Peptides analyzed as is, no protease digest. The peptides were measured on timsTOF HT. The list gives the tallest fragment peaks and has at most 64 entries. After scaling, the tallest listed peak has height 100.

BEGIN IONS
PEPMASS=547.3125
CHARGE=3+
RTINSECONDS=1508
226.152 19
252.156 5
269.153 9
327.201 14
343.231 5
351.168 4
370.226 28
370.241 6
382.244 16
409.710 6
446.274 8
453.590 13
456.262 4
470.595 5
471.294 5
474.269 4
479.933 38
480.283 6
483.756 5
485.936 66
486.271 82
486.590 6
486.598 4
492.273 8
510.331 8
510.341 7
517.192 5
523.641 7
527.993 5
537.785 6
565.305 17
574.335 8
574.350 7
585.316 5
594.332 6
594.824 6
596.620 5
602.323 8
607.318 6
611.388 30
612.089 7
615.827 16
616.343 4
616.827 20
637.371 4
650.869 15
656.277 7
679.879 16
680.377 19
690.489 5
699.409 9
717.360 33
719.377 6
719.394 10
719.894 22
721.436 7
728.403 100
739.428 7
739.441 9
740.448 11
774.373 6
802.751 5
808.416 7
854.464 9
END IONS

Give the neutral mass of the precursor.
Computed: 1638.916 Da. Method: (m/z − 1.00728) × 3.

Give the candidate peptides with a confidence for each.
#1 ALPKTFQDGATKLLH 99%

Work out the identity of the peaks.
[(728.403, "y13 2+"), (486.271, "y13 3+ M+1"), (485.936, "y13 3+"), (717.360, "PKTFQD internal"), (611.388, "y5"), (370.226, "y7 2+"), (719.894, "y13-NH3 2+"), (680.377, "y12 2+ M+1"), (565.305, "y10 2+"), (679.879, "y12 2+"), (382.244, "y3"), (615.827, "y11 2+"), (327.201, "PKT internal"), (719.394, "y13-H2O 2+"), (739.441, "y7"), (854.464, "y8"), (510.341, "y4"), (721.436, "y7-H2O"), (607.318, "y11-NH3 2+"), (474.269, "PKTF internal")]